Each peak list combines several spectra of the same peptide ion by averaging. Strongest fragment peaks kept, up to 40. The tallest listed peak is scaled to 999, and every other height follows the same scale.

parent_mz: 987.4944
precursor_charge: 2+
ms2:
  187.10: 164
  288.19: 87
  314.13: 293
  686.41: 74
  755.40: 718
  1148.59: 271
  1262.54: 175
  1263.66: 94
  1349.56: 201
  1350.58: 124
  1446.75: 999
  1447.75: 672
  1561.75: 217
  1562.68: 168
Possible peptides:
1) LLSVDPSNYDDAPIEGIR: 90%
Mods: none | Formula: C86H136N22O31 | Calculated mass: 1972.9742 Da | Matched intensity: 94% | Bonds covered: 8 of 17 | Order taken from the database: L1-S3, Y9-D11, A12-G16, I17-R18
Marked peaks: [(288.19, "y2"), (314.13, "b3"), (755.40, "y7"), (1148.59, "y10"), (1262.54, "y11"), (1263.66, "y11 13C"), (1349.56, "y12"), (1350.58, "y12 13C"), (1446.75, "y13"), (1447.75, "y13 13C"), (1561.75, "y14"), (1562.68, "y14 13C")]

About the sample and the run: Species sampled: Zea mays. Fragmentation was carried out by HCD. Low-resolution MS/MS; allow 0.5 m/z on fragment masses.